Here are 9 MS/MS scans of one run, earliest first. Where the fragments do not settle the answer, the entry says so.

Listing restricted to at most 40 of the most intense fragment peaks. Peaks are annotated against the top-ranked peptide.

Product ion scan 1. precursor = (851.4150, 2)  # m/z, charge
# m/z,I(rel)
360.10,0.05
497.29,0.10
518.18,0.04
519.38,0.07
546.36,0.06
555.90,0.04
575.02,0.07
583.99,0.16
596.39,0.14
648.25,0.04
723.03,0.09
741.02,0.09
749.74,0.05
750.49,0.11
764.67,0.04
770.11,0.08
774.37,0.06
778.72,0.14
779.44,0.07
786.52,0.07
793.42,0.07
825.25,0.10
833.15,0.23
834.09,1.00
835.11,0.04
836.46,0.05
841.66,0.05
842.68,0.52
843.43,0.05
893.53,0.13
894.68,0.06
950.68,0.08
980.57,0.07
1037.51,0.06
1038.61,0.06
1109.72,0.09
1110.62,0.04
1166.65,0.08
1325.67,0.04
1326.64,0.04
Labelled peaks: no ion series assigned
Candidates, best first: unassigned

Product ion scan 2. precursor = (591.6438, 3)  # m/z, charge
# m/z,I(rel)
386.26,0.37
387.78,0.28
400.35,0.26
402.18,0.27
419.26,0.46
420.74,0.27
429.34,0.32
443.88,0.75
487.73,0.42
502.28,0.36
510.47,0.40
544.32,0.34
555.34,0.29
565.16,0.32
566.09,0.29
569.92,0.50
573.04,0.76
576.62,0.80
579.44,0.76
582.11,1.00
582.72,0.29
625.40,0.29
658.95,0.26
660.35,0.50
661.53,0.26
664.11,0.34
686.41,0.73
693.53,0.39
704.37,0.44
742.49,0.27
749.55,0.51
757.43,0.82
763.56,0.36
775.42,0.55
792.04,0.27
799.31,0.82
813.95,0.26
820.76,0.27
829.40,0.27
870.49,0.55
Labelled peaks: 799.31: b7+; 686.41: b6+; 775.42: y6+; 870.49: b8+; 749.55: b13++; 704.37: y5+; 487.73: y8++; 544.32: y9++; 555.34: b5-H2O+; 400.35: b7++; 813.95: b14++
Candidates, best first: {"ASREEILAQAK(cam)ENEK": 0.35, "ASREEILAQAKE(cam)NEK": 0.20, "ASREEILAQAKENE(cam)K": 0.20, "something else": 0.25}

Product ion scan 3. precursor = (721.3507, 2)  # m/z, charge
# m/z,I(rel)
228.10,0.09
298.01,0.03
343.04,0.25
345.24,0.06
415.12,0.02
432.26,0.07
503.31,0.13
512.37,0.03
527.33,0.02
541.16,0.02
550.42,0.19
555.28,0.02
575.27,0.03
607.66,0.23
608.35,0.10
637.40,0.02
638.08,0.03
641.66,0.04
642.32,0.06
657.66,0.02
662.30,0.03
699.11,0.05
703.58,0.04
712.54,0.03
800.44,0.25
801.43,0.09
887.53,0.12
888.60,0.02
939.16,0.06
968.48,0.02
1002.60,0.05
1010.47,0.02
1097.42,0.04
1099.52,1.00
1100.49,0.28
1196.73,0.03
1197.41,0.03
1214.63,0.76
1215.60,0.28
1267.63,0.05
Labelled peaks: 1099.52: y11+; 1214.63: y12+; 1215.60: y12+ isotope; 1100.49: y11+ isotope; 343.04: b3+; 800.44: y8+; 607.66: y12++; 550.42: y11++; 503.31: y5+; 887.53: y9+; 228.10: b2+; 801.43: y8+ isotope; 432.26: y4+; 642.32: b6+; 345.24: y3+; 1002.60: y10+; 1267.63: b13+; 1097.42: b11+; 712.54: parent-H2O++; 1010.47: b10+; 888.60: y9+ isotope; 555.28: b5+; 527.33: a5+
Candidates, best first: {"(cam)-AVDPDSPAEASGLR": 0.80, "something else": 0.20}

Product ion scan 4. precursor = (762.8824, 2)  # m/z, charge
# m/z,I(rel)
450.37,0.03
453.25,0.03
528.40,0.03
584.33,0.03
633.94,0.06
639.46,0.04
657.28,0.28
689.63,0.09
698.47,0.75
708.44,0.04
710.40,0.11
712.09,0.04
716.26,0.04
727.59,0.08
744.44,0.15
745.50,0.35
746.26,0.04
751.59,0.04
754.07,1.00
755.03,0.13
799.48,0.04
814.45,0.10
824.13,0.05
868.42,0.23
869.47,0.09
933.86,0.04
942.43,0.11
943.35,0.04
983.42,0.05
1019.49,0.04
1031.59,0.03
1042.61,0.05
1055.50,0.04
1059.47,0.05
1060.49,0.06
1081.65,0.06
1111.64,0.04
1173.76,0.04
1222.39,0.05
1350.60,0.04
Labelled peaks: 754.07: parent-H2O++; 698.47: y11++; 657.28: b5+; 868.42: y7+; 869.47: y7+ isotope; 1222.39: b10+; 1059.47: b9+; 983.42: y8+; 1350.60: b11+; 1111.64: y9+
Candidates, best first: {"EQRQDIAFAYQR": 0.99}
Formula: C66H101N21O21
Matched intensity: 56%

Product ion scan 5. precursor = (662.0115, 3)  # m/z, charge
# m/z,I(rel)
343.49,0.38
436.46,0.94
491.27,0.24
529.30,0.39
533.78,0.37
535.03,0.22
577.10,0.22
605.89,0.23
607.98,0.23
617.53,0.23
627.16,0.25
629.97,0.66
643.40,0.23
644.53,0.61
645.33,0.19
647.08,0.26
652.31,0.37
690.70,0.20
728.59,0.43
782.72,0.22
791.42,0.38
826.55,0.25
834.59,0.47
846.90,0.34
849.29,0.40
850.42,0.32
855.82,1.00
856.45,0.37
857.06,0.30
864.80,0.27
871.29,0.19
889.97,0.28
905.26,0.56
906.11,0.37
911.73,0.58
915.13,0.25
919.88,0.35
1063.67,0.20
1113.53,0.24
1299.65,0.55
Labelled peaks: 436.46: y8++ or b7++; 905.26: b16++; 1299.65: b11+; 728.59: b12++; 849.29: b15++; 529.30: y5+; 343.49: y6++; 533.78: y14+++; 864.80: y15++; 1113.53: b9+ or y10+; 871.29: b7+
Candidates, best first: {"(cam)-AQEEAERLEADRVAALR": 0.35, "something else": 0.65}

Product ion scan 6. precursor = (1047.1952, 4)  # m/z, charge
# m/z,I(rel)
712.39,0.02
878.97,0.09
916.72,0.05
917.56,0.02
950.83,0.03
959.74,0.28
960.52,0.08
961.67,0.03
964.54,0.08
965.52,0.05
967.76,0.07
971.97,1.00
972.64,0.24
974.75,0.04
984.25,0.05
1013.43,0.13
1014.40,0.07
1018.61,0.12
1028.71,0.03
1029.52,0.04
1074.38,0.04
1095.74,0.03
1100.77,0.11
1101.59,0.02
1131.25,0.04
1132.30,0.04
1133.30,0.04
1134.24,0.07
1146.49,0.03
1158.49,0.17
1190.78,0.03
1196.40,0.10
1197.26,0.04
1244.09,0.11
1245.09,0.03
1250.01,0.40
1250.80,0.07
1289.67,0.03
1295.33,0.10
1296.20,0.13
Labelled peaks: 1250.01: y31+++; 959.74: y16++ or y24+++; 1013.43: b8-H2O+ or y25+++; 1100.77: y27+++; 1196.40: y30+++; 1295.33: y32+++; 964.54: y8+; 965.52: y8+ isotope; 1131.25: y19++; 1146.49: b9+; 712.39: b5+
Candidates, best first: {"LWHC(cam)DGDFDC(cam)EDRTDEVDC(cam)PAKRPEDVC(cam)GPTQFR via the M+3 peak": 0.90}
Formula: C173H256N52O62S4
Matched intensity: 33%

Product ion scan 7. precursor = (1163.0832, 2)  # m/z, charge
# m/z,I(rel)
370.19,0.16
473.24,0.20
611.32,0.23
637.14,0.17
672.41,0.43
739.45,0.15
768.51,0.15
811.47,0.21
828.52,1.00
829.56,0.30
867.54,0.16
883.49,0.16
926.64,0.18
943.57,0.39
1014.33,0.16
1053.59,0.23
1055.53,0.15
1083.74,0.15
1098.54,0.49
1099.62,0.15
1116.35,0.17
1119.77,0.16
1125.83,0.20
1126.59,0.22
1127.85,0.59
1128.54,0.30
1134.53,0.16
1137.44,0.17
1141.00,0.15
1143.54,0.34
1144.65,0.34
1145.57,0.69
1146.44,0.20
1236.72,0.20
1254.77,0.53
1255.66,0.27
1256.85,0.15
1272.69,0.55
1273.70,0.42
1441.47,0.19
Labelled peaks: 828.52: y7+; 1272.69: y11+; 672.41: y6+; 1273.70: y11+ isotope; 943.57: y8+; 1143.54: y10+; 829.56: y7+ isotope; 611.32: b5+; 1053.59: b9+; 1126.59: y10-NH3+; 811.47: y7-NH3+; 473.24: y4+; 1236.72: b11-NH3+; 637.14: y11++; 867.54: b7+; 1014.33: y18++; 370.19: b3+; 1055.53: y9-NH3+; 739.45: b6+
Candidates, best first: {"(cam)-IQALQQQADEAEDRAQGLQR": 0.70, "something else": 0.30}

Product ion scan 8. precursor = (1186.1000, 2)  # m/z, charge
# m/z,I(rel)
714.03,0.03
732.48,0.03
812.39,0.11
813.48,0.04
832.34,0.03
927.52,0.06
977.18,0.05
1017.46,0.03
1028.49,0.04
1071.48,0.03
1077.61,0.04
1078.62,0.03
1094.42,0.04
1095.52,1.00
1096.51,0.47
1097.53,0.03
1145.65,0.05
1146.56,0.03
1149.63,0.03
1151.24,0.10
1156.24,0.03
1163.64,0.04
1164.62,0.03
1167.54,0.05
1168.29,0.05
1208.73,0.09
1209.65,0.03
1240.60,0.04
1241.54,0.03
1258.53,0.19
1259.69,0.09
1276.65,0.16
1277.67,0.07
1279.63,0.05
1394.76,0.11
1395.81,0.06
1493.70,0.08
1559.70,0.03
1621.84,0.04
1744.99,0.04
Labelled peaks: 1095.52: y10+; 1096.51: y10+ isotope; 1258.53: b12-H2O+; 1276.65: b12+; 1394.76: y13+; 812.39: y7+; 1208.73: y11+; 1493.70: y14+; 1277.67: b12+ isotope; 1395.81: y13+ isotope; 927.52: y8+; 1279.63: y12+; 1145.65: b11-H2O+; 1621.84: y15+; 1077.61: y10-H2O+; 813.48: y7+ isotope; 1163.64: b11+; 1744.99: b17+; 1164.62: b11+ isotope; 732.48: b7-H2O+; 1209.65: y11+ isotope; 1559.70: b15+
Candidates, best first: {"TETITGFQVDAIPAN(deam)GQNPIQR": 0.90}
Formula: C102H163N29O36
Matched intensity: 79%

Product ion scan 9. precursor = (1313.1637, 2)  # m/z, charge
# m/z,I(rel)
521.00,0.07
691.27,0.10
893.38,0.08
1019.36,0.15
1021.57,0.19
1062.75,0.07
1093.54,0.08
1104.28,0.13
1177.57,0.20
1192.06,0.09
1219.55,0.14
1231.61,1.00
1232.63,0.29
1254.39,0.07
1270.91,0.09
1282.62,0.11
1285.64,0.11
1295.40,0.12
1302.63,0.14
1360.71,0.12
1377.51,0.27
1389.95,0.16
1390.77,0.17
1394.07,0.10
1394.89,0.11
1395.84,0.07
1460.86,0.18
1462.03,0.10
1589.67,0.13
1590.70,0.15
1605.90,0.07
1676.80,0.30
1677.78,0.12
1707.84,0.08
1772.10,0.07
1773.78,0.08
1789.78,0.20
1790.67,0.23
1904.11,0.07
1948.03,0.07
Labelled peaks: 1231.61: y11+; 1676.80: y16+; 1232.63: y11+ isotope; 1377.51: b15-NH3+; 1790.67: y17+ isotope; 1177.57: y23++; 1789.78: y17+; 1021.57: y9+; 1460.86: y14+; 1390.77: y13+ isotope; 1389.95: y13+; 1590.70: y15+ isotope; 1019.36: b11-NH3+; 1302.63: y12+; 1219.55: b13-NH3+; 1589.67: y15+; 1677.78: y16+ isotope; 1394.89: b15+; 1285.64: y12-NH3+; 1462.03: y14+ isotope; 691.27: y6+; 1093.54: y21++; 1395.84: b15+ isotope; 1772.10: y17-H2O+
Candidates, best first: {"SANPANPAILSEASAPISQDGNLYPK": 0.90}
Formula: C114H181N31O40
Matched intensity: 77%

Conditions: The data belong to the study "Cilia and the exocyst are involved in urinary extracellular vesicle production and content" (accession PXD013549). Species: Canis lupus familiaris. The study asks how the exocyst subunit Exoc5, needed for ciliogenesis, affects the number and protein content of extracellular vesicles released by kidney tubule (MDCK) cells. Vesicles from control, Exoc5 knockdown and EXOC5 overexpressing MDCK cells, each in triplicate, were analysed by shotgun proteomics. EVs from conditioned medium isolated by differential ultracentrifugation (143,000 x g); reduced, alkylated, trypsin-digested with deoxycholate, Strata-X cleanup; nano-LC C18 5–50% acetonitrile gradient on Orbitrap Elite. Sample details: strain: MDCK; material: extracellular vesicles from conditioned medium; medium: MEM with 5% exosome-depleted FBS; extract: ultracentrifugation pellet, tryptic digest. Digestion enzyme: trypsin. For these measurements the instrument was LTQ Orbitrap Elite. Low-resolution MS/MS; allow 0.5 m/z on fragment masses.